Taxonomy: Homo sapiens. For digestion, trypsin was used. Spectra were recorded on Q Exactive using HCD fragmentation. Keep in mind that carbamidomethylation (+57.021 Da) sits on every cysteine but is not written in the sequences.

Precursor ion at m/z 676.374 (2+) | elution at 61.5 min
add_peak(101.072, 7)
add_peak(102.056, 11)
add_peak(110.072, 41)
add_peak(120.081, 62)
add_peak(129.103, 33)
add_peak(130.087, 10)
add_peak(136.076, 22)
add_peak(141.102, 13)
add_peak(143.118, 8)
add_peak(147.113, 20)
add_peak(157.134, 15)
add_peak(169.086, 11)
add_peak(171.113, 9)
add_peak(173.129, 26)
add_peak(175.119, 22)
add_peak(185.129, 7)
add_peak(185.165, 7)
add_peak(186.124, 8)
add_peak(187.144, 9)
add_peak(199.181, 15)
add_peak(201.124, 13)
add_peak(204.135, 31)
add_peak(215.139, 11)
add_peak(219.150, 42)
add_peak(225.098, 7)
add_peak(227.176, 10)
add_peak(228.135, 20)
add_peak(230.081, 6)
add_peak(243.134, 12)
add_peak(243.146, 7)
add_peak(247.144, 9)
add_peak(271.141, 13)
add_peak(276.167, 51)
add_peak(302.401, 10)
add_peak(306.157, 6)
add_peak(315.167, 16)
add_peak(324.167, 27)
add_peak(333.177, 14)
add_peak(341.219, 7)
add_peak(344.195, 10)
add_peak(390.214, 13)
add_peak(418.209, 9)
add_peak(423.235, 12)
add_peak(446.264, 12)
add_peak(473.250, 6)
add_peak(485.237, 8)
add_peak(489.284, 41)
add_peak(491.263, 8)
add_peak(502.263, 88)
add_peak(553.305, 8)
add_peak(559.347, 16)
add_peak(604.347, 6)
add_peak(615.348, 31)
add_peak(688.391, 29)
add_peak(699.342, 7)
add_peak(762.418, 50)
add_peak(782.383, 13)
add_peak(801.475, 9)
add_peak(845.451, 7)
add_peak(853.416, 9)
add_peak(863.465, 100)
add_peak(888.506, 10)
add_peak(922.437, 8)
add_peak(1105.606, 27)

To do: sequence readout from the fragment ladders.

The neutral mass calculated from the precursor m/z 676.374 and charge 2+ is 1350.733 Da.

y ladder as read from the C-terminus, with water plus a proton (19.018) as the base:
y1 175.119: +156.101 = R
y2 276.167: +101.048 = T
y4 502.263: +226.096 = a gap (could be E + P, in either order)
y5 615.348: +113.085 = L/I
y6 762.418: +147.070 = F
y7 863.465: +101.047 = T
y(n) 1105.606: +242.141 = a gap (could be E + L/I, or K + N, in either order)
Intact peptide (MH+) less the final y ion: 246.13 = a gap (could be F + V, in either order)

The b-ion series, read from the N-terminus, with a start of 1.007 (one proton):
b2 247.144: +246.137 = a gap (could be F + V, in either order)
b(n) 489.284: +242.140 = a gap (could be E + L/I, or K + N, in either order)

These singly charged ions give only part of the sequence: (246.137 Da)(242.140 Da)TFL(226.096 Da)TR. Leu and Ile weigh the same, so both are written L.

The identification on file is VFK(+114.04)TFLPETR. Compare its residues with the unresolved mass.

VF accounts for the 246.137 gap (calc. 246.137).
K(+114.04) accounts for the 242.140 gap (calc. 242.138).
PE accounts for the 226.096 gap (calc. 226.095).
Total: 1350.730 Da calculated, 1350.733 Da from the precursor.

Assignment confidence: confident
Matched peaks: y1 at 175.119 | y2 at 276.167 | y4 at 502.263 | y5 at 615.348 | y6 at 762.418 | y7 at 863.465 | y8 at 1105.606 | y8(2+) at 553.305 | b2 at 247.144 | b3 at 489.284 | y4-17 at 485.237 | y7-18 at 845.451 | y7-18(2+) at 423.235 | a2 at 219.150 | int K(+114.04)T at 344.195 | int FK(+114.04) at 390.214 | int FK(+114.04)T-18 at 473.250 | int FK(+114.04)T at 491.263 | int K(+114.04)TFL at 604.347 | Imm-E at 102.056 | Imm-F at 120.081